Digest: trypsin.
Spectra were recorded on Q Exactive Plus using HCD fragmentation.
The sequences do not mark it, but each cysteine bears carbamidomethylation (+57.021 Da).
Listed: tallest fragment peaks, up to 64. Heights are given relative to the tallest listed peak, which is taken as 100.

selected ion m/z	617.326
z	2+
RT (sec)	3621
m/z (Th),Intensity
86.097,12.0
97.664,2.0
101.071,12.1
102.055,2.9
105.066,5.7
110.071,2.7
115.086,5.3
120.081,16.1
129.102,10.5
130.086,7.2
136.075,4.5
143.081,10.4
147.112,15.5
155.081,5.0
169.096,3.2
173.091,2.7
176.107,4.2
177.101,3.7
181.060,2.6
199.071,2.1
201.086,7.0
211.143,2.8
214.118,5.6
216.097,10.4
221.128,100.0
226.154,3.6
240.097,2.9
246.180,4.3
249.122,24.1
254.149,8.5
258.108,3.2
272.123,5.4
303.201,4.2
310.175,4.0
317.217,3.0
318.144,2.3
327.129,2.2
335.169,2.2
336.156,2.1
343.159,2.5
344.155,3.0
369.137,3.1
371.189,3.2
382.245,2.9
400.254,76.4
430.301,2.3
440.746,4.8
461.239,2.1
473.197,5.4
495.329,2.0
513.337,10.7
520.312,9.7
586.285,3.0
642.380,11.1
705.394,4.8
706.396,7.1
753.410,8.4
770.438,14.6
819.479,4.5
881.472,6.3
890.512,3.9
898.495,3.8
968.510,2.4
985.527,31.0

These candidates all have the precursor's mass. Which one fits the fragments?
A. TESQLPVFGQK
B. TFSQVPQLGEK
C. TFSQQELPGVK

The answer is C. Ion types: b and y; matched: 1 for A, 6 for B and 11 for C.

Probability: 0.99
Interpreted peaks:
imm L/I: 86.097
imm Q: 101.071
imm E: 102.055
imm F: 120.081
y1-H2O: 129.102
y1-NH3: 130.086
y1: 147.112
internal PG: 155.081
internal LP: 211.143
internal SQ: 216.097
a2: 221.128
internal QE-H2O: 240.097
y2: 246.180
b2: 249.122
internal PGV: 254.149
internal QE: 258.108
y3: 303.201
b3-H2O: 318.144
b3: 336.156
internal SQQ: 344.155
internal QEL: 371.189
y4-H2O: 382.245
y4: 400.254
y8-H2O++: 440.746
internal SQQE: 473.197
y5: 513.337
y6: 642.380
y7-NH3: 753.410
y7: 770.438
y8-NH3: 881.472
y8: 898.495
y9-NH3: 968.510
y9: 985.527